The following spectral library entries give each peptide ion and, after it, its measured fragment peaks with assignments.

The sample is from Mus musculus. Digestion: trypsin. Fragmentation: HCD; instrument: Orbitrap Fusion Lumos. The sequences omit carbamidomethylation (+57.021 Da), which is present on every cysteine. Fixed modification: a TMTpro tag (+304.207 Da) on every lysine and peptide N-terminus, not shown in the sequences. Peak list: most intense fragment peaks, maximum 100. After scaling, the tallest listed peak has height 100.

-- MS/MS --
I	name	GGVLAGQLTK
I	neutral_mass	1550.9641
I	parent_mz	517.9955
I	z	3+
MZ,norm. int.,annotation
101.071,6,immonium Q
110.071,1,
120.081,1,
141.066,1,
146.093,6,
157.134,1,internal LA-CO
169.061,3,
178.256,2,
178.266,2,
185.128,3,internal LA
186.087,15,internal GQ
187.144,2,internal LT-CO
197.129,4,internal LT-H2O
214.155,2,internal QL-CO
215.139,2,internal LT
225.124,1,
230.170,7,
232.178,2,
242.150,2,internal QL
254.150,4,
257.125,9,internal AGQ
267.683,1,y2-H2O^2
276.688,4,y2^2
299.172,1,internal GQL
305.215,6,intact tag
316.209,17,
323.225,2,
324.225,2,y3-H2O^2
325.188,3,
326.172,1,
351.727,17,
362.236,2,b1
370.209,2,internal LAGQ
379.249,2,
379.742,4,
380.239,7,
388.254,4,y4-H2O^2
388.289,5,
399.247,1,
403.852,1,
408.252,2,
419.258,16,b2
435.263,1,
450.318,2,
451.320,51,y1
490.332,17,a3
500.809,2,
508.344,2,
534.358,3,y2-H2O
551.368,4,
552.368,99,y2
562.353,4,
603.416,4,a4
630.411,4,
631.411,100,b4
647.442,6,y3-H2O
664.450,2,
665.453,31,y3
674.451,2,a5
678.357,5,
702.448,29,b5
758.472,2,
759.470,20,b6
776.494,8,prec^2
793.512,1,y4
815.495,1,
832.521,1,y5-H2O
833.510,3,y5-NH3
850.533,4,y5
859.534,4,a7
887.529,21,b7
Est. probability: 99%

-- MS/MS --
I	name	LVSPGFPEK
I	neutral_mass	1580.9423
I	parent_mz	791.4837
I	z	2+
MZ,norm. int.,annotation
110.071,6,
136.076,4,
149.086,3,
149.095,4,
149.104,4,
149.113,4,
149.121,6,
149.131,11,
149.140,15,
149.150,29,
149.160,15,
149.169,10,
149.177,6,
149.196,3,
155.082,7,internal PG
159.092,5,
175.119,23,
178.257,22,
178.267,5,
190.053,6,
198.006,3,
210.026,7,
210.035,3,
213.087,6,
226.119,4,
230.171,36,
232.141,7,
232.177,7,
238.120,3,
248.194,6,
270.109,5,
274.154,4,
284.125,3,
285.339,3,
297.587,3,
302.150,3,internal PGF
305.215,32,intact tag
306.160,17,
323.225,13,
348.257,4,
361.188,7,
388.288,9,
390.305,21,a1
392.199,4,
418.267,4,
418.299,74,b1
448.255,5,
451.321,44,y1
489.372,9,a2
507.292,14,
517.368,55,b2
520.289,5,
540.349,4,
576.405,4,a3
580.361,7,y2
586.389,5,b3-H2O
590.346,9,
604.401,48,b3
609.391,4,
612.330,13,
614.387,8,
645.472,4,
677.417,100,y3
713.334,14,
729.421,6,
758.480,15,b5
761.368,10,
767.410,9,
782.377,5,
782.873,16,
821.432,7,
823.440,9,
824.489,6,y4
877.549,25,a6
881.504,10,y5
895.470,12,
905.543,23,b6
960.520,4,
969.433,6,
970.442,13,
978.560,75,y6
1034.550,4,
1065.593,28,y7
1067.605,6,
1106.590,5,
1131.635,9,b8
1147.563,4,
1164.662,10,y8
1247.604,5,
1248.614,11,
1269.537,9,
1276.607,11,
1352.790,5,
1365.609,5,
1407.634,6,
1422.819,5,
1424.830,9,
1425.661,6,
1425.834,18,
1427.846,15,
Est. probability: 99%

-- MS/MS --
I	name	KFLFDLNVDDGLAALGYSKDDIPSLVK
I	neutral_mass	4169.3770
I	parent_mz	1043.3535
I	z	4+
MZ,norm. int.,annotation
103.190,4,
104.107,7,
104.654,4,
105.829,4,
110.071,5,
120.081,11,immonium F
120.639,5,
136.075,7,immonium Y
149.094,6,
149.103,5,
149.111,7,
149.120,11,
149.129,18,
149.137,28,
149.147,64,
149.157,36,
149.166,28,
149.175,14,
149.184,9,
149.192,8,
149.200,7,
158.736,5,
159.092,17,
172.579,5,
178.257,44,
178.267,16,
184.073,9,
188.026,6,
230.170,38,
232.177,12,
287.579,7,
294.694,12,
298.177,9,internal IPS
305.214,29,intact tag
323.225,16,
348.257,8,
369.261,9,b1^2
380.297,7,
388.287,17,
395.475,8,
418.299,16,
450.320,8,
451.320,97,y1
499.334,12,b3^2
517.365,10,
550.389,30,y2
572.876,15,b4^2
587.331,10,y8-NH3^2
588.330,10,
588.378,31,
629.885,14,
630.385,71,b5^2
643.872,10,
663.474,11,y3
686.927,41,b6^2
700.622,8,
701.464,13,
717.405,17,
717.908,24,
734.414,12,
737.516,10,b1
743.448,17,
743.948,65,b7^2
750.393,10,internal SKDD
750.500,10,y4
779.482,10,
792.982,12,
793.487,26,b8^2
847.560,100,y5
850.994,17,b9^2
877.463,9,
887.544,13,
908.512,41,b10^2
928.509,12,b11-NH3^2
937.024,72,b11^2
960.639,24,y6
965.561,14,y12^2
970.483,11,
979.565,14,
993.561,25,b12^2
1011.141,9,
1021.062,24,
1022.109,19,y13^2
1029.083,27,b13^2
1034.606,9,
1057.624,12,y14^2
1064.599,20,b14^2
1083.559,16,
1093.139,18,y15^2
1178.690,10,
1259.761,18,b5
1284.607,11,
1434.806,10,
1829.747,8,
Est. probability: 99%